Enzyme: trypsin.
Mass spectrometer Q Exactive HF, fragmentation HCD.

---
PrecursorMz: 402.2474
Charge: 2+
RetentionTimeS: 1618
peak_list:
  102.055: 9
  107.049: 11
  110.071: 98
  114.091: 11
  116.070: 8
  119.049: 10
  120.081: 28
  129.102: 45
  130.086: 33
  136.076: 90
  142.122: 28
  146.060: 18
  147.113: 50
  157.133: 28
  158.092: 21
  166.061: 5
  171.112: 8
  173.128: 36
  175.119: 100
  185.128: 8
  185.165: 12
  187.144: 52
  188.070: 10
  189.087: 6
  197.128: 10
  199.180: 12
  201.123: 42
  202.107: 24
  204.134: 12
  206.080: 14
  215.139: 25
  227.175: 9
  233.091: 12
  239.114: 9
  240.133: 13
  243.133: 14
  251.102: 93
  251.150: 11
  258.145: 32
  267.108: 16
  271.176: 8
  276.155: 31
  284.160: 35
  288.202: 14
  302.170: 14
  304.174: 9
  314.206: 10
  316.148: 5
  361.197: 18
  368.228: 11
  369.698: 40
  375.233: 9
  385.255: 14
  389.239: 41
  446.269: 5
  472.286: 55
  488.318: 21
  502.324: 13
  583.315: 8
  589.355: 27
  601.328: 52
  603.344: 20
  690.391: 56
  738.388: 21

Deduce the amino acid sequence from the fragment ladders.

The precursor, m/z 402.2474 with charge state 2+, has neutral mass 802.480 Da.

Stepping through the y ions from the C-terminus, beginning from water plus a proton (19.018):
y1 147.113: +128.095 = K
y2 276.155: +129.042 = E
y3 389.239: +113.084 = L/I
y4 502.324: +113.085 = L/I
y5 589.355: +87.031 = S
Final y -> MH+: 214.13 = tentatively L/I + T, order unknown

b series from the N-terminal end, starting value H+ (1.007):
b2 215.139: +214.132 = tentatively L/I + T, order unknown
b3 302.170: +87.031 = S

Partial sequence: <gap 214.132>SLLEK. L = Leu or Ile.

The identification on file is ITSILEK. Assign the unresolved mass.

214.132: IT, 214.132 by calculation
Peptide mass: 802.480 Da (calculated).

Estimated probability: 0.99
What each peak is:
147.113: y1
276.155: y2
389.239: y3
502.324: y4
589.355: y5
215.139: b2
302.170: b3
129.102: y1-18
130.086: y1-17
258.145: y2-18
197.128: b2-18
284.160: b3-18
187.144: a2
314.206: int SIL
102.055: imm(E)